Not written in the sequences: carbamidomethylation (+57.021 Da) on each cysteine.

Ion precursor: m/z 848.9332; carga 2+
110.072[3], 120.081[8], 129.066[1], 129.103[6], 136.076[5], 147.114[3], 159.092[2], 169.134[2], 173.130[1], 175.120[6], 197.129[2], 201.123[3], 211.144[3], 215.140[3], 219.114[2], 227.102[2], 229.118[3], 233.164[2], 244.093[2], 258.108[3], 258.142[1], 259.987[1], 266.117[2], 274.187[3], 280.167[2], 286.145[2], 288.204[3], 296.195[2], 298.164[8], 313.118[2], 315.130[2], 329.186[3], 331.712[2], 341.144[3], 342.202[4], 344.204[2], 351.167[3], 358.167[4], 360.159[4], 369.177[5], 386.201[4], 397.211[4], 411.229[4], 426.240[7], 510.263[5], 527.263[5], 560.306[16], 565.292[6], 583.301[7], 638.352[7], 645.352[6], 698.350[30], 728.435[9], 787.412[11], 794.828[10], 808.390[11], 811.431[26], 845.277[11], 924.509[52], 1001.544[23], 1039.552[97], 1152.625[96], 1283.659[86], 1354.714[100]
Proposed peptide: GADVAMLDLLSTSFTR
Probability correct: 0.99
Lower-ranked matches: none found
PTMs: none; Monoisotopic mass: 1695.8502 Da; Precursor mass error: +1.0 ppm; Share of listed intensity explained: 70%; Cleavages seen: 11 of 15; From protein: guanylate cyclase (BN1205_057630, V4Z8G0); Location: 1738-1753; Species: Toxoplasma gondii; Measured neutral mass: 1695.852 Da; Order not fixed by the main ion series: G1-A2, S11-T12, S13-T15
Interpreted peaks:
120.08  imm(F)
129.07  b2
173.13  int(LS-CO)
175.12  y1
201.12  int(LS)
229.12  int(LD)
244.09  b3
342.20  int(LDL)
360.16  int(MLD)
510.26  y4
698.35  y6
811.43  y7
924.51  y8
1039.55  y9
1152.63  y10
1283.66  y11
1354.71  y12

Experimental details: Organisms in this study: Homo sapiens and Toxoplasma gondii RH. Conditions of this sample: strain: RH AP2XII-1 mAID / AP2XI-2 mAID; material: infected human foreskin fibroblast cells; genotype: AP2XII-1 and AP2XI-2 conditional double knockdown (auxin-inducible degron); treatment: indole-3-acetic acid (AP2 depletion); time: 48 h; medium: DMEM with 10% fetal bovine serum. Digestion enzyme: trypsin. The experiment used Q Exactive HF as its mass spectrometer.